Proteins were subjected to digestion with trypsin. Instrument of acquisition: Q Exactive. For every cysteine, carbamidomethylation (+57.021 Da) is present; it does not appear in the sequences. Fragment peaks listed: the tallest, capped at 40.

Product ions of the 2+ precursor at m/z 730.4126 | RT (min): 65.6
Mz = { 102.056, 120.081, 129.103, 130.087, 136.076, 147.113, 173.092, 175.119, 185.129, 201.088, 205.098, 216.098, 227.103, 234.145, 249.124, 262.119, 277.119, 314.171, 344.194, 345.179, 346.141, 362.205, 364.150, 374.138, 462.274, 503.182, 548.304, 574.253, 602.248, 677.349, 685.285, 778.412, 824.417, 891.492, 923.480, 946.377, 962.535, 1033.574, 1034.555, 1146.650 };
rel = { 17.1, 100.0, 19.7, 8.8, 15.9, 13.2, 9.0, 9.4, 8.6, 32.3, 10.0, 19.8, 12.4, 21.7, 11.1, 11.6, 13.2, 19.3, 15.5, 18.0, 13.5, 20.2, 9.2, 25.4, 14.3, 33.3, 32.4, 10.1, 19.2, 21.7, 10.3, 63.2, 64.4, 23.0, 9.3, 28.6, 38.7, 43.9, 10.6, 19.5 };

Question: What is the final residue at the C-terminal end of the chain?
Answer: Residue: arginine (R).

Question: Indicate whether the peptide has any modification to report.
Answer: Nope.

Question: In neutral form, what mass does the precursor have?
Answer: The value is 1458.811 Da, the product of (m/z − 1.00728) and 2.

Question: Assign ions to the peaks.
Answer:
y1+ +R: 175.119
y6+: 778.412
y7+ +L: 891.492
y8+ +A: 962.535
y9+ +A: 1033.574
y10+ +L: 1146.650
b2+ +EA: 201.088
b3+ +L: 314.171
a1+: 102.056
a2+: 173.092
Y immonium: 136.076

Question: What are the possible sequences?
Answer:
#1 EALLAALPYTELR: 0.99
Probably co-isolated: FGIPEM(+15.99)EVTNEVFESVQSK (3+, m/z 729.35): y1+ 147.113, b2+ 205.098, y2+ 234.145, y3+ 362.205, y5+ 548.304, y6+ 677.349, y7+ 824.417, y8+ 923.480